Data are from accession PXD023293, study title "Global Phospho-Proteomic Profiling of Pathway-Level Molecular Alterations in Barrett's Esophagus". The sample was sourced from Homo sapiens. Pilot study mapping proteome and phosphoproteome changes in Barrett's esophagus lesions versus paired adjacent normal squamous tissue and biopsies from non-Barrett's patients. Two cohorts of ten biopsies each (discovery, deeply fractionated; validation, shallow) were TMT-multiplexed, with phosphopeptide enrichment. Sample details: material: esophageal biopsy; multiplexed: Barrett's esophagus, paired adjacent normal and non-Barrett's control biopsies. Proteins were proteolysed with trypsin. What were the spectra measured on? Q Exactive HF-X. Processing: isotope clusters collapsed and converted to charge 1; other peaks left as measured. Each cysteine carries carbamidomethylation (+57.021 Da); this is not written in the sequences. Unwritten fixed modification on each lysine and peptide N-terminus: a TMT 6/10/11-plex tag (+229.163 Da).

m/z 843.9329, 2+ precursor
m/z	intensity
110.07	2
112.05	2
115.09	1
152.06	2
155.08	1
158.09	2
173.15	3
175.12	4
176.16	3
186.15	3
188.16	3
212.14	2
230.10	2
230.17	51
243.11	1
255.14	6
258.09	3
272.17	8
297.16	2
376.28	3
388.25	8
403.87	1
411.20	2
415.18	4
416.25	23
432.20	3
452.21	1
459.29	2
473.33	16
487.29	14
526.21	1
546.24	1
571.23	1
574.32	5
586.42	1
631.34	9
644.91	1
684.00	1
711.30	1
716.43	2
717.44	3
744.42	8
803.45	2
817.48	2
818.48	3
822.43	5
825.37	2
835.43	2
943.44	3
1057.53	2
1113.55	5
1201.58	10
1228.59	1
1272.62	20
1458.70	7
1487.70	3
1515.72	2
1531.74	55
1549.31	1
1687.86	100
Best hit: WASGLTPAQNCPR (very strong, 99%)
PTMs: only the fixed ones; Bond coverage: 9 of 12; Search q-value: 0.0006; Species: Homo sapiens; Neutral mass: 1685.851 Da; Stretches of unproven order: T6-Q9
Fragment assignments:
y1-17 158.09
y1 175.12
tag ion 230.17
y2-17 255.14
y2 272.17
int. PAQ 297.16
a1 388.25
int. PAQN 411.20
y3-17 415.18
b1 416.25
y3 432.20
a2 459.29
b2 487.29
y4 546.24
int. PAQNC 571.23
b3 574.32
b4 631.34
a5 716.43
b5 744.42
y7-17 825.37
y8 943.44
y10 1113.55